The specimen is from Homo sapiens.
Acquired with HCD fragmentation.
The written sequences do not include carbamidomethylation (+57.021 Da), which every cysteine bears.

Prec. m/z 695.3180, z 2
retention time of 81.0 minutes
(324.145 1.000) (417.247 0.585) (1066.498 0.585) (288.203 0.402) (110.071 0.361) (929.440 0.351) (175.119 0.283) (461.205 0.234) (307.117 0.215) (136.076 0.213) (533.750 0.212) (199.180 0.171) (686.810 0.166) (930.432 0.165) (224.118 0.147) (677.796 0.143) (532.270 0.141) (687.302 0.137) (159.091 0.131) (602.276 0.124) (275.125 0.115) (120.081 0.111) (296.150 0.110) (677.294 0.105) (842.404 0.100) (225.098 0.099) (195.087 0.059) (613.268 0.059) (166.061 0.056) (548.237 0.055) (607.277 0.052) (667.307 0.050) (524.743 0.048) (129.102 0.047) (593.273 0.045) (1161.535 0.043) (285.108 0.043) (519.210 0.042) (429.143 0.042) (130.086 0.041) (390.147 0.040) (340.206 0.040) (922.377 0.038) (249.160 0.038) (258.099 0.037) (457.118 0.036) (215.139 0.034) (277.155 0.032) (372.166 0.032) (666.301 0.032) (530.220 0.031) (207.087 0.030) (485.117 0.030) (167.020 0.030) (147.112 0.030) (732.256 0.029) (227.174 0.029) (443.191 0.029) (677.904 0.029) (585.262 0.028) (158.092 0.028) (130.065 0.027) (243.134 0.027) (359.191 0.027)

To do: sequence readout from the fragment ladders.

The neutral mass calculated from the precursor m/z 695.3180 and charge 2+ is 1388.621 Da.

The y ladder begins at 19.018 (water plus a proton) and is read from the C-terminus:
y1 175.119: +156.101 = R
y2 288.203: +113.084 = L/I
y3 417.247: +129.044 = E
y4 532.270: +115.023 = perhaps D
y6 842.404: +310.134 = a gap, perhaps F + Y
y7 929.440: +87.036 = S
y8 1066.498: +137.058 = H
From the last y ion to the intact peptide (MH+): 323.13 = a gap, perhaps H + W

The b series goes from the N-terminus, and its starting value is a proton (1.007):
b2 324.145: +323.138 = a gap, perhaps H + W
b3 461.205: +137.060 = H
b4 548.237: +87.032 = S

Partial sequence: [323.138 Da]HS[310.134 Da][115.023 Da]ELR. Read L as L or I.

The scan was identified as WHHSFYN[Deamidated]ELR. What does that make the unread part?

323.138 = WH (calculated 323.138)
310.134 = FY (calculated 310.132)
115.023 = N[Deamidated] (calculated 115.027)
Calculated mass 1388.626 Da; observed 1388.621 Da.

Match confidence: 99%
Explained peaks: immonium H at 110.071, immonium F at 120.081, immonium Y at 136.076, y1-NH3 at 158.092, immonium W at 159.091, y1 at 175.119, internal HS-H2O at 207.087, internal EL-CO at 215.139, internal HS at 225.098, internal EL at 243.134, internal HH at 275.125, y2 at 288.203, a2 at 296.150, b2 at 324.145, internal HSF at 372.166, y3 at 417.247, b3-H2O at 443.191, b3 at 461.205, y8-H2O²⁺ at 524.743, b4-H2O at 530.220, y4 at 532.270, y8²⁺ at 533.750, b4 at 548.237, y9-H2O²⁺ at 593.273, y9²⁺ at 602.276, b5-H2O at 677.294, p-NH3²⁺ at 686.810, y6 at 842.404, y7 at 929.440, y8 at 1066.498